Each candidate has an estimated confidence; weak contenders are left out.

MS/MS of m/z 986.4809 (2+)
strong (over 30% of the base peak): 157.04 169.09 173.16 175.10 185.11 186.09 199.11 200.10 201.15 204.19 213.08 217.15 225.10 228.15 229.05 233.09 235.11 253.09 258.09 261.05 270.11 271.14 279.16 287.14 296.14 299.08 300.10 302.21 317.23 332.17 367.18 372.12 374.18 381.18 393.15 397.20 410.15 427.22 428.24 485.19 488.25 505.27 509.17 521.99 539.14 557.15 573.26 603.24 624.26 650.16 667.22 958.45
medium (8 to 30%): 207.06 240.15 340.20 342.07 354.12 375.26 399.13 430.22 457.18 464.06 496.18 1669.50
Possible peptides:
- (+43.01)-DHNEQVSFAQAVTQGLGK (0.35)
Precursor neutral mass: 1970.947 Da
Peak annotations: 296.14: b2+, 186.09: y2-H2O+, 539.14: b4+, 204.19: y2+, 410.15: b3+, 650.16: b5-NH3+, 667.22: b5+, 603.24: y6+, 374.18: y4+, 393.15: b3-NH3+, 317.23: y3+

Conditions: Material from Escherichia coli was analysed. The sample: material: cells. Digest: trypsin. These spectra were measured on Orbitrap Fusion Lumos. Low-resolution MS/MS; allow 0.5 m/z on fragment masses.